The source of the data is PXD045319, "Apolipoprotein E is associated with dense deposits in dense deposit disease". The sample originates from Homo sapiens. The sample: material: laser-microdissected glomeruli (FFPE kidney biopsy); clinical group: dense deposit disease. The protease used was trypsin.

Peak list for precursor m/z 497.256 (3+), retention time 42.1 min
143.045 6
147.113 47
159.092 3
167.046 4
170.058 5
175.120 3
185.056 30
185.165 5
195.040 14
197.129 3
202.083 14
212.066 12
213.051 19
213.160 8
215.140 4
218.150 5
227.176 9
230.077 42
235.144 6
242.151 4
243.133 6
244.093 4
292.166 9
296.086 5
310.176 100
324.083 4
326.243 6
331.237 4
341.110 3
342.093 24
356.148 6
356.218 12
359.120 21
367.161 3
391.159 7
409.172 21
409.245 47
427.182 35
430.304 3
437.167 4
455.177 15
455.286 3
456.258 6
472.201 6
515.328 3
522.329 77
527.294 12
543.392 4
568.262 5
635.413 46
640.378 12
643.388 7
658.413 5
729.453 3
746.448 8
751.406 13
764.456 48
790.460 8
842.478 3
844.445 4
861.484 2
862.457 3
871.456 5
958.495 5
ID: WKDSDEADLVLAK (0.90)
Modified residues: none | Calculated mass: 1488.7460 Da | Matched intensity: 10% | Cleavages seen: 7 of 12 | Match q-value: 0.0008 | Organism: Homo sapiens
Labelled peaks: 147.113 y1, 218.150 y2, 331.237 y3, 430.304 y4, 543.392 y5, 658.413 y6, 729.453 y7, 356.218 y7-H2O^2, 159.092 imm. W
Probable second peptide in the scan: DNELLVYK, 2+, precursor 497.27. Ions: 230.077 b2, 310.176 y2, 359.120 b3, 409.245 y3, 522.329 y4, 635.413 y5, 764.456 y6